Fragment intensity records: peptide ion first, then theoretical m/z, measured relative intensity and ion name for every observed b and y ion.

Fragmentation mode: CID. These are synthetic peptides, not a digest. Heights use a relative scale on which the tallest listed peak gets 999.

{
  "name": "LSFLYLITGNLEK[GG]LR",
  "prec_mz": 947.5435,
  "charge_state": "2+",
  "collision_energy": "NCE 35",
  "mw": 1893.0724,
  "mz": [288.203, 348.192, 461.276, 472.270, 530.341, 579.336, 624.339, 659.383, 717.409, 737.423, 772.468, 773.951, 803.946, 847.485, 850.507, 860.488, 886.510, 891.001, 943.532, 1008.576, 1044.580, 1122.619, 1157.664, 1235.703, 1270.748, 1364.746, 1433.811, 1606.884, 1719.968],
  "rel": [40, 70, 40, 20, 190, 70, 170, 250, 50, 280, 160, 90, 320, 120, 150, 40, 160, 330, 10, 40, 999, 70, 549, 140, 350, 40, 120, 90, 110],
  "ann": ["y2", "b3", "b4", "y7^2", "y3", "y9^2", "b5", "y4", "y11^2", "b6", "y5", "y12^2", "b13^2", "y13^2", "b7", "b14^2", "y6", "y14^2", "y7", "b9", "y8", "b10", "y9", "b11", "y10", "b12", "y11", "b13", "b14"]
}

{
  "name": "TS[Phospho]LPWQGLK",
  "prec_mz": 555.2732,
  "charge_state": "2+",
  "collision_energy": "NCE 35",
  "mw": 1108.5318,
  "mz": [260.197, 269.053, 317.218, 364.708, 382.137, 421.250, 445.277, 479.190, 631.356, 665.269, 728.409, 793.328, 841.493, 963.434],
  "rel": [10, 100, 100, 120, 140, 70, 50, 20, 40, 20, 999, 30, 190, 20],
  "ann": ["y2", "b2", "y3", "y6^2", "b3", "y7^2", "y4", "b4", "y5", "b5", "y6", "b6", "y7", "b8"]
}

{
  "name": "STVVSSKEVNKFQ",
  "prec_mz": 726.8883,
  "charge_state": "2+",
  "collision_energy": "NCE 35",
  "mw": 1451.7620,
  "mz": [288.155, 294.145, 382.701, 387.224, 409.716, 422.240, 446.748, 474.256, 490.264, 516.272, 533.780, 536.283, 561.288, 580.320, 583.314, 632.848, 635.351, 653.854, 683.372, 689.383, 764.394, 818.425, 892.489, 917.494, 979.521, 1031.537, 1066.553, 1159.632, 1165.621, 1264.690, 1306.700],
  "rel": [120, 280, 10, 130, 10, 160, 20, 60, 30, 10, 180, 280, 70, 60, 450, 410, 210, 999, 110, 100, 270, 200, 220, 300, 270, 240, 519, 559, 160, 20, 130],
  "ann": ["b3", "y2", "y6^2", "b4", "b8^2", "y3", "y7^2", "b5", "y8^2", "b10^2", "y9^2", "y4", "b6", "b11^2", "y10^2", "y11^2", "y5", "b12^2", "y12^2", "b7", "y6", "b8", "y7", "b9", "y8", "b10", "y9", "b11", "y10", "y11", "b12"]
}

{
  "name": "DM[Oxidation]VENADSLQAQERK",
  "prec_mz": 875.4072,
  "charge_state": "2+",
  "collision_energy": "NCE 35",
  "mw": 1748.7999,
  "mz": [303.214, 362.138, 432.257, 491.181, 560.315, 630.321, 631.352, 676.261, 694.842, 744.376, 759.411, 791.288, 817.894, 959.527, 1074.554, 1145.591, 1259.634, 1388.676],
  "rel": [118, 59, 118, 59, 176, 235, 411, 176, 176, 353, 294, 176, 881, 999, 294, 176, 176, 118],
  "ann": ["y2", "b3", "y3", "b4", "y4", "y11^2", "y5", "b6", "y12^2", "y13^2", "y6", "b7", "y14^2", "y8", "y9", "y10", "y11", "y12"]
}

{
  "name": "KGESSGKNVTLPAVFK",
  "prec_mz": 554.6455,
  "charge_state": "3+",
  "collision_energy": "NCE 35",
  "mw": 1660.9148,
  "mz": [186.124, 281.173, 294.181, 315.166, 337.715, 388.239, 393.250, 394.698, 402.198, 437.773, 444.233, 464.287, 489.230, 494.795, 546.252, 558.842, 561.340, 587.353, 599.825, 630.869, 635.344, 674.347, 684.878, 738.906, 758.412, 767.417, 775.471, 788.390, 874.540, 887.458, 988.506, 1101.590],
  "rel": [70, 30, 100, 40, 30, 10, 40, 50, 20, 30, 210, 50, 70, 140, 110, 10, 410, 60, 30, 60, 60, 809, 90, 100, 260, 999, 949, 30, 200, 40, 80, 20],
  "ann": ["b2", "y5^2", "y2", "b3", "y6^2", "y7^2", "y3", "b8^2", "b4", "y8^2", "b9^2", "y4", "b5", "y9^2", "b6", "y10^2", "y5", "y11^2", "b12^2", "y12^2", "b13^2", "b7", "b14^2", "y14^2", "b15^2", "y15^2", "y7", "b8", "y8", "b9", "b10", "b11"]
}

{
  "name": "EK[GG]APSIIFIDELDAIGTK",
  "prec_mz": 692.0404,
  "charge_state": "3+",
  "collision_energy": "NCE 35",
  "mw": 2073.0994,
  "mz": [245.155, 248.160, 270.642, 305.182, 314.158, 359.211, 370.701, 372.188, 418.266, 427.243, 443.225, 481.245, 489.303, 500.777, 537.787, 540.278, 557.319, 604.330, 611.322, 614.832, 627.310, 667.864, 717.414, 724.406, 735.896, 740.394, 793.409, 816.448, 828.928, 846.457, 851.967, 853.478, 885.470, 913.980, 961.484, 964.504, 973.036, 1000.546, 1074.568, 1113.630, 1221.636, 1228.657, 1357.700],
  "rel": [20, 70, 10, 769, 70, 20, 10, 60, 420, 230, 150, 10, 370, 589, 170, 30, 649, 999, 300, 240, 60, 60, 500, 50, 320, 280, 240, 30, 390, 330, 30, 519, 889, 190, 859, 200, 10, 320, 230, 60, 110, 20, 10],
  "ann": ["y5^2", "y2", "b4^2", "y3", "b5^2", "y7^2", "b6^2", "b2", "y4", "b7^2", "b3", "y9^2", "y5", "b8^2", "y10^2", "b4", "b9^2", "y6", "y11^2", "b10^2", "b5", "y12^2", "y7", "y13^2", "b12^2", "b6", "b13^2", "y15^2", "b14^2", "y8", "y16^2", "b7", "b15^2", "b16^2", "y9", "b17^2", "y17^2", "b8", "y10", "b9", "y11", "b10", "b11"]
}

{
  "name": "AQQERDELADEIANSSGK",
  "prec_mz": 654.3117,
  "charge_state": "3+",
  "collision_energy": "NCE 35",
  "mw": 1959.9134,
  "mz": [429.191, 485.733, 492.241, 496.238, 521.252, 552.780, 563.278, 578.765, 613.305, 617.302, 643.286, 676.362, 699.828, 728.332, 735.347, 805.405, 817.387, 857.375, 879.400, 881.416, 920.432, 970.459, 991.469, 1041.496, 1156.523, 1285.566],
  "rel": [30, 100, 549, 20, 140, 20, 430, 160, 40, 80, 350, 150, 669, 20, 999, 70, 20, 40, 200, 90, 90, 40, 50, 40, 10, 20],
  "ann": ["b7^2", "b8^2", "y5", "y10^2", "b9^2", "y11^2", "y6", "b10^2", "b5", "y12^2", "b11^2", "y7", "b12^2", "b6", "b13^2", "y8", "y15^2", "b7", "b16^2", "y16^2", "y9", "b8", "y10", "b9", "b10", "b11"]
}

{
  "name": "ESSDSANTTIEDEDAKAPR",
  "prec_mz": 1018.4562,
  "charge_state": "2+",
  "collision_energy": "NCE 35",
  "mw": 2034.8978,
  "mz": [343.209, 471.304, 506.173, 542.341, 572.286, 577.210, 622.810, 657.368, 673.333, 691.253, 730.355, 765.873, 786.410, 792.301, 809.389, 847.355, 866.903, 893.348, 901.437, 910.419, 953.935, 1006.432, 1030.480, 1135.475, 1143.564, 1244.612, 1250.502, 1345.659, 1379.544, 1459.702, 1494.571, 1530.740, 1565.609, 1617.771, 1693.703, 1764.741, 1861.793],
  "rel": [220, 120, 20, 609, 30, 20, 20, 170, 70, 30, 130, 100, 589, 70, 999, 20, 100, 20, 440, 180, 160, 30, 619, 40, 440, 500, 110, 310, 20, 250, 150, 80, 20, 20, 80, 100, 10],
  "ann": ["y3", "y4", "b5", "y5", "y10^2", "b6", "y11^2", "y6", "y12^2", "b7", "y13^2", "y14^2", "y7", "b8", "y15^2", "b16^2", "y16^2", "b9", "y8", "y17^2", "y18^2", "b10", "y9", "b11", "y10", "y11", "b12", "y12", "b13", "y13", "b14", "y14", "b15", "y15", "b16", "b17", "b18"]
}

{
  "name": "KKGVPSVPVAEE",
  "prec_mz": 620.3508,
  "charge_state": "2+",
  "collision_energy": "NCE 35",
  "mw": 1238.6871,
  "mz": [257.197, 277.103, 348.140, 348.724, 397.250, 413.287, 446.784, 447.209, 482.303, 510.340, 544.261, 546.824, 556.303, 597.372, 643.330, 696.440, 730.362, 793.493, 827.415, 892.561, 926.483, 963.599, 983.504, 1092.641, 1111.599],
  "rel": [70, 30, 70, 10, 90, 340, 50, 20, 70, 50, 799, 999, 80, 120, 50, 729, 20, 40, 599, 300, 20, 280, 30, 70, 50],
  "ann": ["b2", "y2", "y3", "b7^2", "b8^2", "b4", "b9^2", "y4", "b10^2", "b5", "y5", "b11^2", "y11^2", "b6", "y6", "b7", "y7", "b8", "y8", "b9", "y9", "b10", "y10", "b11", "y11"]
}

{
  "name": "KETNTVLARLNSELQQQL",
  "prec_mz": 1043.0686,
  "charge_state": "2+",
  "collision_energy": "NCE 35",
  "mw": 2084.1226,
  "mz": [388.219, 473.235, 516.278, 574.283, 629.362, 673.352, 728.891, 756.431, 758.404, 785.433, 786.436, 845.436, 849.463, 857.473, 863.976, 913.492, 914.500, 959.479, 977.521, 979.021, 1013.574, 1072.563, 1126.658, 1228.664, 1240.701, 1299.702, 1327.733, 1412.786, 1456.775, 1511.854, 1569.859, 1612.902, 1697.918, 1726.945, 1825.977, 1827.992, 1957.035],
  "rel": [30, 20, 40, 10, 60, 70, 20, 30, 20, 40, 90, 50, 160, 140, 10, 360, 210, 130, 999, 60, 200, 30, 170, 190, 300, 260, 70, 300, 300, 80, 330, 70, 260, 20, 50, 50, 20],
  "ann": ["y3", "b4", "y4", "b5", "y5", "b6", "b13^2", "y13^2", "y6", "b14^2", "b7", "y7", "b15^2", "b8", "y15^2", "b16^2", "y16^2", "y8", "b17^2", "y17^2", "b9", "y9", "b10", "y10", "b11", "y11", "b12", "y12", "b13", "y13", "b14", "y14", "b15", "y15", "b16", "y16", "y17"]
}

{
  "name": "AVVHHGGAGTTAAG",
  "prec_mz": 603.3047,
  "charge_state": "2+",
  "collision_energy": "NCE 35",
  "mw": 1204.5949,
  "mz": [319.161, 407.240, 444.228, 477.230, 494.752, 518.252, 530.270, 544.299, 548.267, 565.789, 658.342, 662.310, 729.379, 786.401, 799.369, 887.448, 936.428, 988.496, 1059.533],
  "rel": [10, 10, 20, 80, 110, 50, 609, 60, 30, 999, 10, 10, 30, 20, 20, 30, 30, 20, 10],
  "ann": ["y4", "b4", "b10^2", "y6", "b11^2", "y12^2", "b12^2", "b5", "y7", "b13^2", "b7", "y9", "b8", "b9", "y10", "b10", "y11", "b11", "b12"]
}

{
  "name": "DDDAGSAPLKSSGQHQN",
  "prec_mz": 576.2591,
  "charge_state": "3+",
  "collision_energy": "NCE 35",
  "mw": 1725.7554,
  "mz": [231.061, 335.649, 346.088, 398.178, 417.125, 443.212, 474.147, 485.727, 499.754, 526.237, 529.243, 548.281, 561.179, 583.258, 601.270, 627.315, 632.216, 655.826, 665.299, 670.290, 691.345, 729.269, 733.829, 748.858, 757.322, 797.858, 806.372, 842.353],
  "rel": [120, 20, 240, 20, 200, 30, 60, 20, 50, 70, 30, 450, 80, 220, 30, 220, 50, 999, 20, 40, 659, 20, 20, 500, 50, 70, 30, 10],
  "ann": ["b2", "y6^2", "b3", "y3", "b4", "y8^2", "b5", "b10^2", "y9^2", "y4", "b11^2", "y10^2", "b6", "y5", "b13^2", "y12^2", "b7", "y13^2", "b14^2", "y6", "y14^2", "b8", "b15^2", "y15^2", "y7", "b16^2", "y16^2", "b9"]
}